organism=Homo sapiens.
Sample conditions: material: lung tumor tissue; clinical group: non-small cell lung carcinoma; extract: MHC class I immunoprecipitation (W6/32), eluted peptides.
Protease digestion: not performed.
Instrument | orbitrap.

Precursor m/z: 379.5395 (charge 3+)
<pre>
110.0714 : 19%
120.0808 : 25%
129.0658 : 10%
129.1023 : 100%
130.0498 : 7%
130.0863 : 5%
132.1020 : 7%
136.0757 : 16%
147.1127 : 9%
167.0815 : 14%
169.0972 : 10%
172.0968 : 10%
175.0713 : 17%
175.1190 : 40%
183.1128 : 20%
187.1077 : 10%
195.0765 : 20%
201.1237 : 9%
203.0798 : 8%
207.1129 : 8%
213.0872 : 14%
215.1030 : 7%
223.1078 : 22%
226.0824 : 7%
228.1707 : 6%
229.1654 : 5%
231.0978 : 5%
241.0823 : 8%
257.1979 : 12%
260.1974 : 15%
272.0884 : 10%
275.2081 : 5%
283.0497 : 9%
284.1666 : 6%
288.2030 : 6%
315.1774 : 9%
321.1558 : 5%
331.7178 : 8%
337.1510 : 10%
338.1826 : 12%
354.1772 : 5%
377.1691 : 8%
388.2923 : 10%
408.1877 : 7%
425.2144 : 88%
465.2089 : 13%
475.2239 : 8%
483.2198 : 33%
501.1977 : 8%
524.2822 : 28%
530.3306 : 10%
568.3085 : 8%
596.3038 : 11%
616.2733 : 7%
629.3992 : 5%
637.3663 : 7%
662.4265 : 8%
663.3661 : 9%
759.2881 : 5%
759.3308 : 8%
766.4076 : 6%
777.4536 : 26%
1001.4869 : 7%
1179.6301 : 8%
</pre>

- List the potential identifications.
  QNKELVSYR, 99%

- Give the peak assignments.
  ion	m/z
imm. Y	136.0757
y1	175.1190
b2-17	226.0824
y2-17	321.1558
y2	338.1826
b3-17	354.1772
y3-17	408.1877
y3	425.2144
b4-17	483.2198
y4	524.2822
b5-17	596.3038
y5	637.3663
y6	766.4076